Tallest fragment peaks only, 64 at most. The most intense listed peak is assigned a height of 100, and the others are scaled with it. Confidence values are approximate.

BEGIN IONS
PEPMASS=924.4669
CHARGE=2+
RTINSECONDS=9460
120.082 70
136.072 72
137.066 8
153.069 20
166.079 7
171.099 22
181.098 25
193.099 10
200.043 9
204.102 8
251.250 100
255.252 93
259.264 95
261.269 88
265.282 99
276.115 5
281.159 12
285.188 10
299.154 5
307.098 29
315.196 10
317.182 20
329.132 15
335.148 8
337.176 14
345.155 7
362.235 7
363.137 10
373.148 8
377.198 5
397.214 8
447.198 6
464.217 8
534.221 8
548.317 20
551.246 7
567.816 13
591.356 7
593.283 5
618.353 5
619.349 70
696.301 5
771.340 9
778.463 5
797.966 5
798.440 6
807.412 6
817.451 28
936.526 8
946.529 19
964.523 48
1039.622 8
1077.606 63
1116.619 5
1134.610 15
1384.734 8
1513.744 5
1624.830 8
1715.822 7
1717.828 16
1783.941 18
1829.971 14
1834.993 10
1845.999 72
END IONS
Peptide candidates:
#1 (+304.21)-GWAPTFIGYSM(+15.99)QGL	99%
PTMs: a TMTpro tag on the N-terminus and oxidation on M11
Chemical formula: C80[13C]7H127N17[15N]2O23S
Precursor mass error: -3.0 ppm
Bonds covered: 10 of 13
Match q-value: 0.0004
Neutral mass: 1846.919 Da
Cleavage: one end was not made by the enzyme
Residues whose order the peaks leave open: P4-T5, Q12-L14
Fragment assignments: [(120.08, "Imm-F"), (317.18, "y3"), (362.24, "b1"), (447.20, "y4-NH3"), (464.22, "y4"), (534.22, "y5-NH3"), (548.32, "b2"), (551.25, "y5"), (591.36, "a3"), (619.35, "b3"), (696.30, "y6-H2O"), (771.34, "y7"), (817.45, "b5"), (936.53, "a6"), (964.52, "b6"), (1077.61, "b7"), (1116.62, "b8-H2O"), (1134.61, "b8"), (1384.73, "b10"), (1513.74, "b11-H2O")]

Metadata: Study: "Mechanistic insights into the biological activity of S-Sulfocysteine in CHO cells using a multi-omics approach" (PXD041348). This sample is of Cricetulus griseus origin. The sample: run type: fraction series; strain: CHO-K1 GS; material: cells; extract: tryptic peptides, high pH reversed-phase fraction; fraction: fraction 4. Proteins were cut into peptides with trypsin. Spectra from timsTOF Pro.